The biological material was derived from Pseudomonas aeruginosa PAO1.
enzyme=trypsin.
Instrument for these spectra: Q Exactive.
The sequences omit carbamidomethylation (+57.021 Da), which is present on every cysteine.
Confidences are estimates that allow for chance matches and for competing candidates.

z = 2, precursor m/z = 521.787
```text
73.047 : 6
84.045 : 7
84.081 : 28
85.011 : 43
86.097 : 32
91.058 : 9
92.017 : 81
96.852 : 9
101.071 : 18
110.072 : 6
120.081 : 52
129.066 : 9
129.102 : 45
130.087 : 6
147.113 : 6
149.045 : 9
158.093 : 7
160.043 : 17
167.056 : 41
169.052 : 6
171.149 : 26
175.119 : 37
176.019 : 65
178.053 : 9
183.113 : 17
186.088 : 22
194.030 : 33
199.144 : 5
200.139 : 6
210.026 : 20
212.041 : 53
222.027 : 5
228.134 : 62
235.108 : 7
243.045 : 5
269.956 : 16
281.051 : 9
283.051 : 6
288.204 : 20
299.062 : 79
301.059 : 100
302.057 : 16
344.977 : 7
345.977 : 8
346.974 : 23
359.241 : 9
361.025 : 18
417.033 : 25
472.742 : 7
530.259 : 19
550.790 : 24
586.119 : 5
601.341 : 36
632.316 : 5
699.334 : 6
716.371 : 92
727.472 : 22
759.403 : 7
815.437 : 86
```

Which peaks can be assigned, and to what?
84.05 is immonium Q-17, 86.10 is immonium L/I, 101.07 is a(2), 129.07 is b(2), 158.09 is y(1)-17, 175.12 is y(1), 200.14 is a(3), 228.13 is b(3), 288.20 is y(2), 359.24 is y(3), 601.34 is y(5), 699.33 is y(6)-17, 716.37 is y(6), 815.44 is y(7)

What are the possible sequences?
GAVVDNQALR [0.99]